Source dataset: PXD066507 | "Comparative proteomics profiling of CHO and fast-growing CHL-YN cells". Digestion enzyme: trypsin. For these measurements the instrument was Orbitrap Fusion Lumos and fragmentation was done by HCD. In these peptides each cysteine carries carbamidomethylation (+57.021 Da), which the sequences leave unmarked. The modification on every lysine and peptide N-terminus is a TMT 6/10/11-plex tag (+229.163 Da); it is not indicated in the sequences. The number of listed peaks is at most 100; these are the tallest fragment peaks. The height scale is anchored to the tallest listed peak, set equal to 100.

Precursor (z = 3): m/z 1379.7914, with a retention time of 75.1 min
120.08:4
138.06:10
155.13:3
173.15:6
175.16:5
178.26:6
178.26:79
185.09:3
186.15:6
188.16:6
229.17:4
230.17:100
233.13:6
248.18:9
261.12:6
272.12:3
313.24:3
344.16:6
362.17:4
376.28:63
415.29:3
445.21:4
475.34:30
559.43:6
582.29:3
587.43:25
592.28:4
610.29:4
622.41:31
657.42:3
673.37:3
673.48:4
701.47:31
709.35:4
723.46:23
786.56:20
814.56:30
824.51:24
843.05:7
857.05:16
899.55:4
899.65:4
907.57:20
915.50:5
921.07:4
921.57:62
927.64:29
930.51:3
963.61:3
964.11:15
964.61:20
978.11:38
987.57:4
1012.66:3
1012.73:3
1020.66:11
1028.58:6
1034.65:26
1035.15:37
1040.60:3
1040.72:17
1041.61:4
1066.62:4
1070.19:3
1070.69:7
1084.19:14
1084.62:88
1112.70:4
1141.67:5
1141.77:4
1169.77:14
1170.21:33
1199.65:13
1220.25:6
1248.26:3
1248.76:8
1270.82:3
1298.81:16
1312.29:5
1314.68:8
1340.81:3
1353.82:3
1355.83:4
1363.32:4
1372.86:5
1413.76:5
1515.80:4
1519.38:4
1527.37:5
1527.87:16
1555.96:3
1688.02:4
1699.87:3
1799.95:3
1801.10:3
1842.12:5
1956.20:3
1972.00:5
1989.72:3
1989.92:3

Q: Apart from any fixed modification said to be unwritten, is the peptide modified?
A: No, none to report.

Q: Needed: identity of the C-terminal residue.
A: K = lysine.

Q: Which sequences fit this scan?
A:
  KNIILEEGKEILVGDVGQTVDDPYTTFVK (almost certain)

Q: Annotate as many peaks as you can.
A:
| m/z | ion |
|---|---|
| 376.28 | y1 +K |
| 475.34 | y2 +V |
| 622.41 | y3 +F |
| 723.46 | y4 +T |
| 824.51 | y5 +T |
| 987.57 | y6 +Y |
| 1084.62 | y7 +P |
| 1199.65 | y8 +D |
| 1314.68 | y9 +D |
| 1699.87 | y13 |
| 587.43 | b1 +K |
| 701.47 | b2 +N |
| 814.56 | b3 +I |
| 927.64 | b4 +I |
| 1040.72 | b5 +L |
| 1169.77 | b6 +E |
| 1298.81 | b7 +E |
| 1355.83 | b8 +G |
| 857.05 | b9 2+ +K |
| 1842.12 | b10 +E |
| 921.57 | b10 2+ |
| 978.11 | b11 2+ +I |
| 1034.65 | b12 2+ +L |
| 1084.19 | b13 2+ +V |
| 1112.70 | b14 2+ +G |
| 1170.21 | b15 2+ +D |
| 1248.26 | b17 2+ +VG |
| 1312.29 | b18 2+ +Q |
| 1527.37 | b22 2+ |
| 1066.62 | y7-H2O |
| 559.43 | a1 |
| 673.48 | a2 |
| 786.56 | a3 |
| 899.65 | a4 |
| 1012.73 | a5 |
| 1141.77 | a6 |
| 1270.82 | a7 |
| 233.13 | PY-CO internal |
| 261.12 | PY internal |
| 272.12 | VGD internal |
| 344.16 | PYT-H2O internal |
| 362.17 | PYT internal |
| 415.29 | GK internal |
| 610.29 | PYTTF internal |
| 657.42 | GKEI internal |
| 673.37 | EEGK internal |
| 709.35 | PYTTFV internal |
| 120.08 | immonium F |
| 230.17 | intact tag |
| 1035.15 | b12 2+ isotope |
| 1248.76 | b17 2+ isotope |
| 1527.87 | b22 2+ isotope |